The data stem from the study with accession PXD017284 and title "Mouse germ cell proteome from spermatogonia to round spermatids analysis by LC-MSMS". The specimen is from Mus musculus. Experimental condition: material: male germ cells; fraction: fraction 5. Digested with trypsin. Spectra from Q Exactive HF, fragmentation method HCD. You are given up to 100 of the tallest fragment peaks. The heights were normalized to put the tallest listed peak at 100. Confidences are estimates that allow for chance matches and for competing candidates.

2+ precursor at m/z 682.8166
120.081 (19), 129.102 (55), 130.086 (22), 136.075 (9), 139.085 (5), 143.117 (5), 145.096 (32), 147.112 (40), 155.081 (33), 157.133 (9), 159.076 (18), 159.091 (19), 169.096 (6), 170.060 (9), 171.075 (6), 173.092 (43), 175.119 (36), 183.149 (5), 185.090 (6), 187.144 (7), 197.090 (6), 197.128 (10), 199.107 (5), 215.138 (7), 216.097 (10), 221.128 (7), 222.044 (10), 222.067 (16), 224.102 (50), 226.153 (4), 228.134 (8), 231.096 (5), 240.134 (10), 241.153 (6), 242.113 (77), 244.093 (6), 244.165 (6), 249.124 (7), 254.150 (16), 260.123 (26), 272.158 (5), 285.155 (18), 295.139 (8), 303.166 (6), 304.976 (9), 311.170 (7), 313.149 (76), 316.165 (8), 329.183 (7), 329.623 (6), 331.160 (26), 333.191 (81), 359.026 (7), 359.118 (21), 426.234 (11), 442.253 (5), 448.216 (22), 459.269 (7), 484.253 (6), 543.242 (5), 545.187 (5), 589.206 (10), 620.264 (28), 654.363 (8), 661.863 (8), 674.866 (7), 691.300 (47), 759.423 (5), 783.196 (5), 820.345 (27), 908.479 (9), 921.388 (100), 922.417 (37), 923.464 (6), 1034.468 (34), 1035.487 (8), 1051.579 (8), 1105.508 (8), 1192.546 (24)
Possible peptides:
#1 ATSAITEAGDDWK [almost certain]
Formula: C58H89N15O23 | Theoretical neutral mass: 1363.6256 Da | Precursor mass error: -5.1 ppm | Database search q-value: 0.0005 | Order not shown by the fragments: A1-T2, G9-D10
Marked peaks: 129.10: y1-H2O, 130.09: y1-NH3, 145.10: a2, 147.11: y1, 155.08: b2-H2O, 159.08: internal SA, 159.09: immonium W, 173.09: b2, 187.14: internal IT-CO, 197.13: internal IT-H2O, 215.14: internal IT, 231.10: internal TE, 242.11: b3-H2O, 244.09: internal AGD, 254.15: internal SAI-H2O, 260.12: b3, 272.16: internal SAI, 303.17: a4, 313.15: b4-H2O, 316.17: y2-NH3, 331.16: b4, 333.19: y2, 359.12: internal AGDD, 426.23: b5-H2O, 448.22: y3, 620.26: y5, 691.30: y6, 820.35: y7, 921.39: y8, 1034.47: y9, 1105.51: y10, 1192.55: y11